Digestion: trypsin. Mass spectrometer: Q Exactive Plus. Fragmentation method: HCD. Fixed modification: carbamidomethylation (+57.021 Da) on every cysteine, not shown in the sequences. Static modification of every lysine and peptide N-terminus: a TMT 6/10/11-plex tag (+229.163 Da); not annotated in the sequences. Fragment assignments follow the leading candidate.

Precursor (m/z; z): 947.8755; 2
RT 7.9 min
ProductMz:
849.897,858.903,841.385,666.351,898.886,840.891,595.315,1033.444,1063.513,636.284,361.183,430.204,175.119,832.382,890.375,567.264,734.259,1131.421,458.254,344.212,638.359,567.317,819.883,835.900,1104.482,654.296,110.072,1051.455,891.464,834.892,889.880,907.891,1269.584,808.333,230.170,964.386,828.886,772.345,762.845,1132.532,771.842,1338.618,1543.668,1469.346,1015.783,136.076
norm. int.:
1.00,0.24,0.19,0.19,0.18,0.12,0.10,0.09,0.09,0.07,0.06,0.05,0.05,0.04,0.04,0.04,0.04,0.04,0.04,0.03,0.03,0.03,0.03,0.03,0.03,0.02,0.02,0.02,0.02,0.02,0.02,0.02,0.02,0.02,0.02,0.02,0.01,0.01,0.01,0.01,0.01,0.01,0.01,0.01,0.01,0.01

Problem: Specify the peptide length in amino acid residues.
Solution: It has 14 residues.

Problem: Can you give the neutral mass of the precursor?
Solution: Mass (neutral) 1893.736 Da, computed as (m/z − 1.00728) × 2.

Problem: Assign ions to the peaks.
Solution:
175.119 y(1) +R
361.183 y(3) +GE
344.212 b(1) +N
458.254 b(2) +N
595.315 b(3) +H
666.351 b(4) +A
891.464 b(6) +PQ
1063.513 b(8) +GD
430.204 y(4)-H3PO4
567.264 y(5)-H3PO4
734.259 y(6)-H3PO4
1131.421 y(10)-H3PO4
1132.532 b(9)-H3PO4
1269.584 b(10)-H3PO4
567.317 a(3)
638.359 a(4)
898.886 precursor-H3PO4++
110.072 imm(H)
230.170 whole tag

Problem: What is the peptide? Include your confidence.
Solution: NNHAPQGDS[+79.9663]HS[+79.9663]GER [0.99]

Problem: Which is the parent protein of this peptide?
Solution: AKT1 substrate 1 (proline-rich) (akt1s1, E7EY34), residues 296 to 309.